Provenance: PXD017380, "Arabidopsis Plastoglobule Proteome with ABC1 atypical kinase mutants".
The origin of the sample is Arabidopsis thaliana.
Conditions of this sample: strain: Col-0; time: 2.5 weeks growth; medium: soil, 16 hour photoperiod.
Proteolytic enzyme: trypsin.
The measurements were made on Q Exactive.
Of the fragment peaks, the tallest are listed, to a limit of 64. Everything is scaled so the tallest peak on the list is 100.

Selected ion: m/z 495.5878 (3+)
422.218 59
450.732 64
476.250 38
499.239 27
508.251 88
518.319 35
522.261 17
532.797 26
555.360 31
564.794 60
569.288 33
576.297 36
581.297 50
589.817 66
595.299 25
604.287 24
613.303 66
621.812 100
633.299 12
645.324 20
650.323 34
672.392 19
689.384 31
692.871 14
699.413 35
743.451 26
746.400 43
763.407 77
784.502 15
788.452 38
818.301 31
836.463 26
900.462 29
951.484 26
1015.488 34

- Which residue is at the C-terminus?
  Residue: lysine (K).

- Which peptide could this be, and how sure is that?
  EINLDHLQM[+15.9949]LDK
Conf.: 99%
Other contenders: none close

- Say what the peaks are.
  450.73 (y7++); 476.25 (y8-CH4SO++); 499.24 (y8-H2O++); 508.25 (y8++); 522.26 (y4); 564.79 (y9++); 589.82 (y10-CH4SO++); 613.30 (y10-NH3++); 621.81 (y10++); 633.30 (y5-NH3); 650.32 (y5); 763.41 (y6); 836.46 (y7-CH4SO); 900.46 (y7); 1015.49 (y8)

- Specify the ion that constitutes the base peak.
  The peak at m/z 621.812 belongs to y10++, i.e. the last 10 residues (NLDHLQMLDK), charge 2+.

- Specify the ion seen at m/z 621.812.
  That's y10++ at m/z 621.812, in other words the last 10 residues (NLDHLQMLDK), charge 2+.